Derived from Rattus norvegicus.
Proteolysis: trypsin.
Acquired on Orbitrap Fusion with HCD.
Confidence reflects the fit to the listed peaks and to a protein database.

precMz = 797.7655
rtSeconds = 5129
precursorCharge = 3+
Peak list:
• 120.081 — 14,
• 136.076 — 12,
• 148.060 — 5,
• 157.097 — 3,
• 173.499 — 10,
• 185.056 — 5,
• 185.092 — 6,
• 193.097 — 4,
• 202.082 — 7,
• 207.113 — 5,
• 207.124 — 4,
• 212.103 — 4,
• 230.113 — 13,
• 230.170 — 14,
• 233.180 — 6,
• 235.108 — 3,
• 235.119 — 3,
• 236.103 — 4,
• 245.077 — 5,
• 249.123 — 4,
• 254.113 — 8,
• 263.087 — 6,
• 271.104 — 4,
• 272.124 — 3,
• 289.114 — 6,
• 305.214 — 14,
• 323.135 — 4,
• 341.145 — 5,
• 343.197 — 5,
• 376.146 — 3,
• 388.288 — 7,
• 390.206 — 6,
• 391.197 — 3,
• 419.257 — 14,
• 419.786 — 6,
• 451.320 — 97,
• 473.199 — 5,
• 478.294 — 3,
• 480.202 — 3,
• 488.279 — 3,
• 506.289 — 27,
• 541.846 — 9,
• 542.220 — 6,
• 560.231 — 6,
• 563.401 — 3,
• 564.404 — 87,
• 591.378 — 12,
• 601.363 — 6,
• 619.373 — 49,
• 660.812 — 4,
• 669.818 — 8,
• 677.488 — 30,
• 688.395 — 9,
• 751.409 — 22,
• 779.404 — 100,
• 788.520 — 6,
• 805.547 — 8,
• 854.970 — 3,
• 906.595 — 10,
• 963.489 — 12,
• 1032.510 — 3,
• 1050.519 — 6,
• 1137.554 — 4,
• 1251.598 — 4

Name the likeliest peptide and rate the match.
1. (tmtpro)-NSLC(cam)PSSSNSFTQLLK(tmtpro) (confidence 99%)

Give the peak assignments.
{"F immonium": 120.08, "int PS-CO": 157.10, "int PS": 185.09, "int SN": 202.08, "int SF-CO": 207.11, "int TQ-H2O": 212.10, "int TQ": 230.11, "int SF": 235.11, "int FT": 249.12, "int PSS-H2O": 254.11, "int SSN-H2O": 271.10, "int PSS": 272.12, "int SSN": 289.11, "intact tag": 305.21, "int TQL": 343.20, "int SSSN": 376.15, "b1": 419.26, "y1": 451.32, "int PSSSN": 473.20, "a2": 478.29, "b2-H2O": 488.28, "b2": 506.29, "int PSSSNS": 560.23, "y2": 564.40, "a3": 591.38, "b3-H2O": 601.36, "b3": 619.37, "y3": 677.49, "a4": 751.41, "b4": 779.40, "y4-NH3": 788.52, "y4": 805.55, "y5": 906.60, "b6": 963.49, "b7-H2O": 1032.51, "b7": 1050.52, "b8": 1137.55, "b9": 1251.60}

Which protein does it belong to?
CD81 antigen (Cd81, Q62745), residues 172 to 187; number of other genes with the same peptide: 1.

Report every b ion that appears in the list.
b1, b2, b3, b4, b6, b7, b8 and b9.

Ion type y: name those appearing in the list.
y1, y2, y3, y4 and y5.